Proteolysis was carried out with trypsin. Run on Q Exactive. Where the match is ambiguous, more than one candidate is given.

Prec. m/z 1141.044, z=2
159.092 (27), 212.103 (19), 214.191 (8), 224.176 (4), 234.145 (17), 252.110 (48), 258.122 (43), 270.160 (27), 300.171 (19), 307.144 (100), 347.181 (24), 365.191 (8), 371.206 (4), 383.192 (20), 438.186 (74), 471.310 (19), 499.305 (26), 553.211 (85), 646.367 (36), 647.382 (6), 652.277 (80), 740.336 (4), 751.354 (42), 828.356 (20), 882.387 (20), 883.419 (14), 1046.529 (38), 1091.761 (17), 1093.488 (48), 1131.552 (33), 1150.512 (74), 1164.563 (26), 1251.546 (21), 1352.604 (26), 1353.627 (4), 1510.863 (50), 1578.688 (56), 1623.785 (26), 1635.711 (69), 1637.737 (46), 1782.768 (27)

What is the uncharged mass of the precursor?
Taking the proton mass 1.00728 off the m/z and then multiplying by 2 gives 2280.073 Da.

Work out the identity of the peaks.
159.092 is W immonium, 212.103 is int(PN), 214.191 is a2, 224.176 is b2-H2O, 258.122 is int(WA), 300.171 is int(IW), 307.144 is y2, 371.206 is int(IWA), 438.186 is y3, 471.310 is a4, 499.305 is b4, 553.211 is y4, 646.367 is b5, 652.277 is y5, 751.354 is y6, 882.387 is y7, 1093.488 is y9, 1150.512 is y10, 1251.546 is y11, 1352.604 is y12, 1578.688 is y14, 1635.711 is y15, 1782.768 is y16

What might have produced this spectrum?
1) KIWAFGPETTGPNMVVDMC(cam)K	99%

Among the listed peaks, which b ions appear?
b4 and b5.